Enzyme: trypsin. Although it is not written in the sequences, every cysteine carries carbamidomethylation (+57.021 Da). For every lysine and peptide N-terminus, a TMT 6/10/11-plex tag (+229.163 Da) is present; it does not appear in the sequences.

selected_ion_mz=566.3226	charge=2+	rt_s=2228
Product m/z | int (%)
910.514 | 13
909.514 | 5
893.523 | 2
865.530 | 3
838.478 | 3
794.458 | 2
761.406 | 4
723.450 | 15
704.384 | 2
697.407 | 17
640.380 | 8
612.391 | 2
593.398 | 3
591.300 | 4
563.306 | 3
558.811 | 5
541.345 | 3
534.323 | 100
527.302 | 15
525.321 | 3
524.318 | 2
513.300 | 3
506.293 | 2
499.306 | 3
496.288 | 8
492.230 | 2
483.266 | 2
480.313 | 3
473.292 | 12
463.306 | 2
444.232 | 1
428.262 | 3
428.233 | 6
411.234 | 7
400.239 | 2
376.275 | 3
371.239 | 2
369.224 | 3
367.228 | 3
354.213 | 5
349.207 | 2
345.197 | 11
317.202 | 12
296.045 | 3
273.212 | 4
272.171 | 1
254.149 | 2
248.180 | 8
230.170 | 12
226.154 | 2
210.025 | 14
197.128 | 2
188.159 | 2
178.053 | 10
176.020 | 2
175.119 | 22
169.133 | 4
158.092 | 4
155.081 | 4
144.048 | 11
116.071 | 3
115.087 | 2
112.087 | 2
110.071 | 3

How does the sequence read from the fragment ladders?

The uncharged mass of the precursor at m/z 566.3226 (2+) is 1130.631 Da.

y series, reading in from the C-terminus, initial value water plus a proton (19.018):
y1 175.119: +156.101 = R
y3 371.239: +196.120 = tentatively P + V, order unknown
y4 428.262: +57.023 = G
y5 541.345: +113.083 = L/I
Step from the last y ion to MH+: 590.29 = a gap that this step does not resolve

Beginning at a proton (1.007), read the b ions from the N-terminus:
b1 345.197: +344.190 = D with the terminal +229.16
b2 492.230: +147.033 = M(+15.99)
b3 591.300: +99.070 = V
b4 704.384: +113.084 = L/I
b5 761.406: +57.022 = G
The last b ion falls 352.22 short of MH+ minus water, which corresponds to a gap that this step does not resolve

These steps get as far as DM[Oxidation]VLG[196.120 Da]R, leaving the gaps open. Any L could be I.

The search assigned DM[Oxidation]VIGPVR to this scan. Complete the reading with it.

Gap 196.120 -> PV (196.121)
Its calculated mass is 1130.632 Da, and the precursor gives 1130.631.

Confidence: confident
Matched peaks: 534.323 parent-CH4SO 2+ | 175.119 y1 | 697.407 b5-CH4SO | 527.302 b3-CH4SO | 723.450 y7-CH4SO | 230.170 tag ion | 317.202 a1 | 345.197 b1 | 411.234 y4-NH3 | 428.233 b2-CH4SO | 354.213 y3-NH3 | 761.406 b5 | 158.092 y1-NH3 | 591.300 b3 | 541.345 y5 | 428.262 y4 | 563.306 a3 | 112.087 R-NH3 immonium | 893.523 b7-CH4SO | 492.230 b2 | 794.458 b6-CH4SO | 704.384 b4 | 371.239 y3 | 524.318 y5-NH3